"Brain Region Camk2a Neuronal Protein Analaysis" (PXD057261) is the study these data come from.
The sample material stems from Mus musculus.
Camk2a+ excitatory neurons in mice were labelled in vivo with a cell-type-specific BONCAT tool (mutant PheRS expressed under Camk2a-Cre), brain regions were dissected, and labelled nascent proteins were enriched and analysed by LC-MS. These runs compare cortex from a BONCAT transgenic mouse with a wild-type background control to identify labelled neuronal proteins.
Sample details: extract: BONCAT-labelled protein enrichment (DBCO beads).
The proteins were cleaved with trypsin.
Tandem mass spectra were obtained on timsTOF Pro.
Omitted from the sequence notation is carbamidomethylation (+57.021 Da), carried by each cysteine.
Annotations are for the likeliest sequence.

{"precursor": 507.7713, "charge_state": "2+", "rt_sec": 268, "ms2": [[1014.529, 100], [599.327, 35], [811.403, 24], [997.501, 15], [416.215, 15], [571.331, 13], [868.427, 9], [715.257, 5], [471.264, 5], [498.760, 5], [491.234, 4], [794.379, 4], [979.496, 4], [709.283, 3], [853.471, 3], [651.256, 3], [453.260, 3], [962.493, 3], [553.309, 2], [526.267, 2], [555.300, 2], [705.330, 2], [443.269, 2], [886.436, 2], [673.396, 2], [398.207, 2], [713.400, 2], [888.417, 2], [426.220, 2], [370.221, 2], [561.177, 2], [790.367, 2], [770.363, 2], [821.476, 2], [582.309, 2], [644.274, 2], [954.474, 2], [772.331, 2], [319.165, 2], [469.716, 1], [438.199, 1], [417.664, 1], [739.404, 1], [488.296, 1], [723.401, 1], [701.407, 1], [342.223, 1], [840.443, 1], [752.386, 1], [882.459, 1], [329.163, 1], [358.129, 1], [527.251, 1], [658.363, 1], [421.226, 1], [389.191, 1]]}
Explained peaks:
mz,ion
319.165,y3+
342.223,a4+
370.221,b4+
398.207,y4-H2O+
416.215,y4+
453.260,b5-H2O+
471.264,b5+
498.760,precursor-H2O++
526.267,y5-H2O+
527.251,y5-NH3+
571.331,a6+
599.327,b6+
770.363,y8-NH3+
794.379,b8-NH3+
811.403,b8+
868.427,b9+
1014.529,precursor+
ID: RAAATQPDGK, 99%
PTMs: none | Calculated mass: 1013.5254 Da | Bond coverage: 6 of 9 | Source protein: Staphylococcal nuclease domain-containing protein 1 (Snd1, Q78PY7) | Protein's organism: Mus musculus | Observed mass: 1013.528 Da | Stretches of unproven order: R1-A4